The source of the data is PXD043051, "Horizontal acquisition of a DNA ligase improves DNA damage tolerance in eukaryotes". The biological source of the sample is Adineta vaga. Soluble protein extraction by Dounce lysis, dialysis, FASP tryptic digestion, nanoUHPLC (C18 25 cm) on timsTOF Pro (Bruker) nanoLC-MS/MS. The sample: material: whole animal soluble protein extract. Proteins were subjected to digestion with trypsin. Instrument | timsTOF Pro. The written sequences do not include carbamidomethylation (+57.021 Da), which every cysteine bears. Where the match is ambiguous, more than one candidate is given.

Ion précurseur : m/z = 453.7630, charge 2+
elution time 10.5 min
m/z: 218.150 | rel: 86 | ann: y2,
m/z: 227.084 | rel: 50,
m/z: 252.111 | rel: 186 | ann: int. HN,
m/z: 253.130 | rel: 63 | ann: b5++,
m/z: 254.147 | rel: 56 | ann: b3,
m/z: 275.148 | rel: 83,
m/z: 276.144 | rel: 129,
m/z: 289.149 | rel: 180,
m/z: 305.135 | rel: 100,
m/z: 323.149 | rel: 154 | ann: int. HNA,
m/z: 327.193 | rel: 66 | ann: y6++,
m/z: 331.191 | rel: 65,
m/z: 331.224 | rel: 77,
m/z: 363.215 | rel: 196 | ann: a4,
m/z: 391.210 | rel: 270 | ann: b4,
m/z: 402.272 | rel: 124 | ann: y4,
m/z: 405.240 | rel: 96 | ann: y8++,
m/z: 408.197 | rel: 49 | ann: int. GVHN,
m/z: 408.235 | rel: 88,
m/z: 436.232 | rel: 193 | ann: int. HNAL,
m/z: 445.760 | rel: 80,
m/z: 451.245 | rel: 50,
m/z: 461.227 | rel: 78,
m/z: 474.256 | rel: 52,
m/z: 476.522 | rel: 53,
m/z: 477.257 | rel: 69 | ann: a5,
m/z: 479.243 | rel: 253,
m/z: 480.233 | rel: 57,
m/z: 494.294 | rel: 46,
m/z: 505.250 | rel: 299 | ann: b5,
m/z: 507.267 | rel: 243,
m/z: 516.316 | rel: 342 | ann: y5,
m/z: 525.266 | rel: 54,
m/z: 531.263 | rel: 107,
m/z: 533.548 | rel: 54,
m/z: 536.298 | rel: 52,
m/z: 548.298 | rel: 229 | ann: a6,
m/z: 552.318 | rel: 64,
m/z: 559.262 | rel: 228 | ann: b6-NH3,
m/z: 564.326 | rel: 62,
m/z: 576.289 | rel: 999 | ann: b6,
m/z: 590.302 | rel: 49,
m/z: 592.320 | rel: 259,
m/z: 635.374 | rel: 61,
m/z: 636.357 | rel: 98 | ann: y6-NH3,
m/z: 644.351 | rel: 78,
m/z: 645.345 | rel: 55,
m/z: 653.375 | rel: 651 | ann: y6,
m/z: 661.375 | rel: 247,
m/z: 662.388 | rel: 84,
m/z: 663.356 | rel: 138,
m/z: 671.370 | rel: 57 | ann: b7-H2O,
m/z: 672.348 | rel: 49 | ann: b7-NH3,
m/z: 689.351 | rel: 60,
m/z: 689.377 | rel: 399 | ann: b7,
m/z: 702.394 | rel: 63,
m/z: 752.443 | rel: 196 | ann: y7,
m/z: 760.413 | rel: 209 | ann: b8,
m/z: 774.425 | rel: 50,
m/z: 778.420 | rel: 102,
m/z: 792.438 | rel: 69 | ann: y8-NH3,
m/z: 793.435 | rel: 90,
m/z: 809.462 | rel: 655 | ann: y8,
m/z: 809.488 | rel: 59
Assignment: PGVHNALAK [high]
Mods: none
Calculated mass: 905.5083 Da
Error: +3.5 ppm
Share of listed intensity explained: 64%
Bonds covered: 8 of 8
Order not shown by the fragments: none